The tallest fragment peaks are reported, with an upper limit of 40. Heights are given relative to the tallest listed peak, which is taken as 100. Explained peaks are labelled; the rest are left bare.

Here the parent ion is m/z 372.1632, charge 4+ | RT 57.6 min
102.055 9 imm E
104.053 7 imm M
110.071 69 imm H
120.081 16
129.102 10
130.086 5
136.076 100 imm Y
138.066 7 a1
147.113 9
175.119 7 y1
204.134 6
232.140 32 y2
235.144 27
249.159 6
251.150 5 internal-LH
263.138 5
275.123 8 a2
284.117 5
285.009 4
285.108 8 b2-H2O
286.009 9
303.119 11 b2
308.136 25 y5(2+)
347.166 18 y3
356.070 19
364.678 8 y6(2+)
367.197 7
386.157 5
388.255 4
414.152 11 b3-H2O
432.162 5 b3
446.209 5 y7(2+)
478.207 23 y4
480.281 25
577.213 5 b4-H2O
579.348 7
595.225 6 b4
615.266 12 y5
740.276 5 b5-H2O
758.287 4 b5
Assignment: (fo)-HHEYYLHMDGR (confidence 85%)
Theoretical neutral mass: 1484.6255 Da; Source protein: ATP-binding cassette sub-family D member 3 (Abcd3, P55096); Organism: Mus musculus

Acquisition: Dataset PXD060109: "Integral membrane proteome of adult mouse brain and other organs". The sample is from Mus musculus. The sample: genotype: wild type; material: intestine; extract: integral membrane fraction (carbonate-extracted); time: adult. Proteolysis was carried out with trypsin.